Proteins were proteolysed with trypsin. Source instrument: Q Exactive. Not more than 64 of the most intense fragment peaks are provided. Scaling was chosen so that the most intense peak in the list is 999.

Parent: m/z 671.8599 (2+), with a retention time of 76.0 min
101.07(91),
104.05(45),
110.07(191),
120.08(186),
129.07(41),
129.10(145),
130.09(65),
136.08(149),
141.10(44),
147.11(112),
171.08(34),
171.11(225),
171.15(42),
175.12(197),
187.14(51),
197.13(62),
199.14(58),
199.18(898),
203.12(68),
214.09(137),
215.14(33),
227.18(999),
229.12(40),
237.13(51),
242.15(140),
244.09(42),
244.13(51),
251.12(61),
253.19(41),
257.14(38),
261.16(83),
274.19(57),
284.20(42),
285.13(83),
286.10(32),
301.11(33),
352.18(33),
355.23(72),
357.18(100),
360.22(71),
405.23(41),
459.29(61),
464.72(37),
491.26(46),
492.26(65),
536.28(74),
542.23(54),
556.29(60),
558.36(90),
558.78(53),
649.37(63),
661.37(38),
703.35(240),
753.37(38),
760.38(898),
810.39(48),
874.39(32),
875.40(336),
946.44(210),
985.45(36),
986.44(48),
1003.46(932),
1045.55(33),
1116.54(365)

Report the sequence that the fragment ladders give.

The precursor sits at m/z 671.8599 with charge 2+, so the neutral mass is 1341.705 Da.

y series (read from the C-terminus; start 19.018, water plus a proton):
y1 175.12: +156.10 = R
y2 274.19: +99.07 = V
y3 405.23: +131.04 = M
y4 492.26: +87.03 = S
y6 703.35: +211.09 = a gap, perhaps N + P
y7 760.38: +57.03 = G
y8 875.40: +115.02 = D
y9 946.44: +71.04 = A
y10 1003.46: +57.02 = G
y11 1116.54: +113.08 = L/I
Spacing between the final y ion and MH+: 226.17 = maybe L/I + L/I

Partial sequence: <gap 226.17>LGADG<gap 211.09>SMVR. Leu and Ile weigh the same, so both are written L.

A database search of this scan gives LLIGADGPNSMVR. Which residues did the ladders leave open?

Gap 226.17 -> LL (226.168)
Gap 211.09 -> PN (211.096)
Calculated mass 1341.707 Da; observed 1341.705 Da.

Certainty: secure
Fragment matches: 175.12 y1+; 274.19 y2+; 405.23 y3+; 492.26 y4+; 703.35 y6+; 352.18 y6++; 760.38 y7+; 875.40 y8+; 946.44 y9+; 1003.46 y10+; 1116.54 y11+; 558.78 y11++; 227.18 b2+; 464.72 y9-H2O++; 985.45 y10-H2O+; 986.44 y10-NH3+; 199.18 a2+; 101.07 internal-GA-CO; 129.07 internal-GA; 171.11 internal-IG; 242.15 internal-IGA; 244.09 internal-GAD; 284.20 internal-LIG; 301.11 internal-GADG; 355.23 internal-LIGA; 357.18 internal-IGAD; 104.05 immonium M
Further peaks fit a co-eluting peptide: HFEQYGTLTDC[Carbamidomethyl]VVVVNK/3 at m/z 670.33, with 147.11 y1+; 261.16 y2+; 285.13 b2+; 360.22 y3+; 459.29 y4+; 542.23 b4+; 558.36 y5+